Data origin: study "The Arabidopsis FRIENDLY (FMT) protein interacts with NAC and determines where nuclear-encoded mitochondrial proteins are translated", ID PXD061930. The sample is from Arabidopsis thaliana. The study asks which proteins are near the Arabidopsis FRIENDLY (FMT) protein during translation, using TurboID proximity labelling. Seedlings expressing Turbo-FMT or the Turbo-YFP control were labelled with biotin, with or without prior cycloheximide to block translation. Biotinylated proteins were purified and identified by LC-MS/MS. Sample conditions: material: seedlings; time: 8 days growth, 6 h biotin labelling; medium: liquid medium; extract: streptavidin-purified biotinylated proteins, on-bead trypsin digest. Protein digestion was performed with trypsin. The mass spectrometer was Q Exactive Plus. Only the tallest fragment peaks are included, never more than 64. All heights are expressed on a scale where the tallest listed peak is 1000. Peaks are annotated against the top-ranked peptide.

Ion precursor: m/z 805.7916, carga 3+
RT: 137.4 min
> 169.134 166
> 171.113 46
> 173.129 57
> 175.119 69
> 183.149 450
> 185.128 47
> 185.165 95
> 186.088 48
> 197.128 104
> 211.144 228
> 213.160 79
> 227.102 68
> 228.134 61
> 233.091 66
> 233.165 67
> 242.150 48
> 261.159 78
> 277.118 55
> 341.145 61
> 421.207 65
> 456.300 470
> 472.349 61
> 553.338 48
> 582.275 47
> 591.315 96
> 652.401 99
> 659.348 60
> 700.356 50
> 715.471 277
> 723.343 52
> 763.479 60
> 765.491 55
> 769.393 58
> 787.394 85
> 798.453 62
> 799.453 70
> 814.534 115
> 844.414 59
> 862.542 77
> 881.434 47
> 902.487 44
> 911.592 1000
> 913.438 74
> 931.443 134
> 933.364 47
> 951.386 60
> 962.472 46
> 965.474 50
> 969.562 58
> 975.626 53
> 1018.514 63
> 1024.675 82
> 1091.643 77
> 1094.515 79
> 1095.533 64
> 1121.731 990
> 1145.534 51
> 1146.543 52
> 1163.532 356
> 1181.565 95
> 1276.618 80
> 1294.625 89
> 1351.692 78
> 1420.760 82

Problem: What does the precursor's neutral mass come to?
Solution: 2414.353 Da, which is the difference m/z − 1.00728 multiplied by 3.

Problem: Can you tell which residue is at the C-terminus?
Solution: Lysine (K).

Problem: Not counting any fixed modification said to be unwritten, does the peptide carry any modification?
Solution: No, there is none to report.

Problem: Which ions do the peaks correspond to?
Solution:
472.349: y4
715.471: y7
814.534: y8
911.592: y9
456.300: y9++
1024.675: y10
1121.731: y11
213.160: b2
700.356: b7
787.394: b8
844.414: b9
931.443: b10
1094.515: b11
1294.625: b13
769.393: b8-H2O
913.438: b10-H2O
1163.532: b12-H2O
1276.618: b13-H2O
185.165: a2
169.134: internal PV-CO
171.113: internal LG
183.149: internal IP-CO
197.128: internal PV
211.144: internal IP
277.118: internal EF
341.145: internal GPGE
553.338: internal PVGSVL

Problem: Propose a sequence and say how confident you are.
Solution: VLGPGEFSGSYSIPLPVGSVLVLK
Confidence in the match: near certain, 99%

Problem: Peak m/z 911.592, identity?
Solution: m/z 911.592 is assigned as y9, that is, the last 9 residues (PVGSVLVLK), charge 1+.